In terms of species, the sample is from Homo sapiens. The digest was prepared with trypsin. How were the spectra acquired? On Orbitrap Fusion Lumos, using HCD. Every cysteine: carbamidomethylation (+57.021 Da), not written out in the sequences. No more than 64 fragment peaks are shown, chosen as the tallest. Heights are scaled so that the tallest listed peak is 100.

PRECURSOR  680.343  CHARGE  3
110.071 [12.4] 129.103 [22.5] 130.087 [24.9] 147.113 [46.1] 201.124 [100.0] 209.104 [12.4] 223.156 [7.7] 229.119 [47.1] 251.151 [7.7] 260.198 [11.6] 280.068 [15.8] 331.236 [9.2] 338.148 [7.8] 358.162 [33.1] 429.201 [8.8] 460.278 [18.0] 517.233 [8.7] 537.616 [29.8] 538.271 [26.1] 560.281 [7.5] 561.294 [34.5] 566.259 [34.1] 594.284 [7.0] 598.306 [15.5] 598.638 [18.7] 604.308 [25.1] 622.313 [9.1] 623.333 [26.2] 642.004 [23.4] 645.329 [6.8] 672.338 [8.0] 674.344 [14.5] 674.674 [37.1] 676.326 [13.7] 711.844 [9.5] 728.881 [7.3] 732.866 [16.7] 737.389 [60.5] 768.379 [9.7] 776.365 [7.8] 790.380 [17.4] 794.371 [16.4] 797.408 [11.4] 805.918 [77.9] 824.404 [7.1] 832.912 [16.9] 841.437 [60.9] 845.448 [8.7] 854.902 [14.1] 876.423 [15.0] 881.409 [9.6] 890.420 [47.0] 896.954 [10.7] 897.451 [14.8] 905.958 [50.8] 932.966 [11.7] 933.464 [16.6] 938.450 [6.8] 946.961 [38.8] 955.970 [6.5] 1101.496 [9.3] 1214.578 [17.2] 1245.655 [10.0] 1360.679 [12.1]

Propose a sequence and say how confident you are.
DLEAHIDSANKNRDEAIK, secure, 99%

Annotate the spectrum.
110.071 immonium H
129.103 y1-18
130.087 y1-17
147.113 y1
201.124 a2
209.104 int. AH
223.156 int. HI-28
229.119 b2
251.151 int. HI
260.198 y2
331.236 y3
338.148 int. EAH
358.162 b3
429.201 b4
460.278 y4
561.294 y15^3
566.259 b5
604.308 y16^3
623.333 y11^2
642.004 y17^3
672.338 y12-17^2
674.344 prec-18^3
674.674 prec-17^3
728.881 y13-17^2
732.866 b13^2
737.389 y13^2
776.365 b7-18
790.380 b14^2
794.371 b7
797.408 y14-17^2
805.918 y14^2
841.437 y15^2
845.448 y7
854.902 b15^2
881.409 b8
890.420 b16^2
896.954 y16-18^2
897.451 y16-17^2
905.958 y16^2
938.450 b17-17^2
946.961 b17^2
1245.655 y11
1360.679 y12